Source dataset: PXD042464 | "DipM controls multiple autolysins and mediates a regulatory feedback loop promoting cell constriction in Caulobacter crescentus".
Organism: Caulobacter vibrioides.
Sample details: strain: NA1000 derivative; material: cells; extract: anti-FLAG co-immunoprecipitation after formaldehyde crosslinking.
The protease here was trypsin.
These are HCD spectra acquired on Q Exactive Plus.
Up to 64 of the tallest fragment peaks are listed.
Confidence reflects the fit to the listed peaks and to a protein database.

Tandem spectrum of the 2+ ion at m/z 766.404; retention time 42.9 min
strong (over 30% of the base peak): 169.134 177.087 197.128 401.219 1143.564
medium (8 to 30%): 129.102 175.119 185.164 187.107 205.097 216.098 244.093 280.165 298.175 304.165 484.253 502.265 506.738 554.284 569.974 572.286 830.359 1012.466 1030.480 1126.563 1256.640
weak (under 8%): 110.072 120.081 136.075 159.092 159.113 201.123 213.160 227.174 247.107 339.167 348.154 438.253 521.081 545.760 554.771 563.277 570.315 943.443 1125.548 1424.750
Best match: NETNDKQLSLLVSA
Reliability: 0.99
Monoisotopic mass: 1530.7890 Da | Intensity explained: 30% | Bonds covered: 7 of 13 | Protein: Amidophosphoribosyltransferase (purF, A0A0H3C8U0) | Position in protein: 487-500 | Neutral mass: 1530.793 Da
Assigned peaks: {"y2": 177.087, "b2": 244.093, "b7": 830.359, "b8": 943.443, "b9": 1030.480, "b10": 1143.564, "b10^2+": 572.286, "b11": 1256.640, "b9-H2O": 1012.466, "b9-H2O^2+": 506.738, "b10-H2O": 1125.548, "b10-H2O^2+": 563.277, "a2": 216.098}